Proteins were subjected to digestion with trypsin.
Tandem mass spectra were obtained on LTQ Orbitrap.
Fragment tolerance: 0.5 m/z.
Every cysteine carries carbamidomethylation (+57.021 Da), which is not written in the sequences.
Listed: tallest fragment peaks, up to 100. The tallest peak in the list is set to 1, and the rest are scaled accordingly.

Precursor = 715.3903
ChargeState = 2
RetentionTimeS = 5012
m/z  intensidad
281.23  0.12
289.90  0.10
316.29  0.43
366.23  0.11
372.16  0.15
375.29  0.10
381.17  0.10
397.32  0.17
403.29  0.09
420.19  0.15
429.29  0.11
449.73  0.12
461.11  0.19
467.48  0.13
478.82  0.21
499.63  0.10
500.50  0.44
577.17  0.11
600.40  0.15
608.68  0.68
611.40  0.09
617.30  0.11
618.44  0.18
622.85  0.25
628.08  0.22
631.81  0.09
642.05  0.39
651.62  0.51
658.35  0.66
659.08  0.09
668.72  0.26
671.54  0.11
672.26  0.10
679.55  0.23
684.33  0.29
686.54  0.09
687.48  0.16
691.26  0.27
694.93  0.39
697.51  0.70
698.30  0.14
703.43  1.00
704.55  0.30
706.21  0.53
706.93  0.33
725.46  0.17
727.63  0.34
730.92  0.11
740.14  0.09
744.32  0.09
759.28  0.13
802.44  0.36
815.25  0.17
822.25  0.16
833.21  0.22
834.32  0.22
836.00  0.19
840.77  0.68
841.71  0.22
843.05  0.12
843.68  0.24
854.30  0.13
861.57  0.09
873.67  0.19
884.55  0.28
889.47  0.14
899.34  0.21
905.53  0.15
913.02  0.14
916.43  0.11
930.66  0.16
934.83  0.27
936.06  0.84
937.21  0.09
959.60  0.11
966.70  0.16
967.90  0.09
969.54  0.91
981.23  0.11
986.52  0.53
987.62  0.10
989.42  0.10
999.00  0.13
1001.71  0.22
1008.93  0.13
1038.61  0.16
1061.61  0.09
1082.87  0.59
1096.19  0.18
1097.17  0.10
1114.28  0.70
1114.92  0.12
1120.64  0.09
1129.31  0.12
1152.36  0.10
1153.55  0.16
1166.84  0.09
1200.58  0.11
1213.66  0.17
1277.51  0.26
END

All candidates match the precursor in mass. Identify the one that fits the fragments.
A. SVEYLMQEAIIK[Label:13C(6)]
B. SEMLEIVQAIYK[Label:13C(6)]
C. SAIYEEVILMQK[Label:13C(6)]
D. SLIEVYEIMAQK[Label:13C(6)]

SEMLEIVQAIYK[Label:13C(6)], listed as B. b and y ions matched to peaks: 6 for A, 17 for B, 4 for C and 6 for D.

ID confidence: 99%
Matched peaks:
y(2) 316.29
y(3) 429.29
b(4) 461.11
y(4) 500.50
y(5)-NH3 611.40
b(6) 703.43
b(6)+i 704.55
parent-H2O²⁺ 706.21
y(6) 727.63
b(7) 802.44
y(7) 840.77
y(7)+i 841.71
b(8) 930.66
y(8) 969.54
b(9) 1001.71
y(9) 1082.87
y(10) 1213.66